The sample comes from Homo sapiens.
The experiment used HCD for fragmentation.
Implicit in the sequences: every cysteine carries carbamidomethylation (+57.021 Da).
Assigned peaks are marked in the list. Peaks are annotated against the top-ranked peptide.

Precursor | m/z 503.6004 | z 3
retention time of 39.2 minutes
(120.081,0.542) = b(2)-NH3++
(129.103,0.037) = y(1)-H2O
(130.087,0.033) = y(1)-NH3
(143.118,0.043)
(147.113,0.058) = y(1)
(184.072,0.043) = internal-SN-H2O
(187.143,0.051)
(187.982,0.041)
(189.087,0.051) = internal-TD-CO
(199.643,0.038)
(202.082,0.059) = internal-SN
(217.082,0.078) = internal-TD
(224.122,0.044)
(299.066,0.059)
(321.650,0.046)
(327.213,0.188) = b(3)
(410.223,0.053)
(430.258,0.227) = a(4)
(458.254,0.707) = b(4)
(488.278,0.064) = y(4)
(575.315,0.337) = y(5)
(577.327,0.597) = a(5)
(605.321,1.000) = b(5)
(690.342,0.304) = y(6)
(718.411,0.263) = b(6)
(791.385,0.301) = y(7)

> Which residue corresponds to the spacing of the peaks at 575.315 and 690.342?
Difference 115.027, in line with aspartate (D) (residue mass 115.027).

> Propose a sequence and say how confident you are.
RVAMFLTDSNNIK
Probability: 99%

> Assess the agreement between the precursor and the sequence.
By calculation the m/z is 503.6012, which means an error of -1.5 ppm.

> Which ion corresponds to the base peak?
m/z 605.321: b(5), the first 5 residues (RVAMF), charge 1+.

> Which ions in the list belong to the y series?
y1, y4, y5, y6 and y7.

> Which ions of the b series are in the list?
b3, b4, b5 and b6.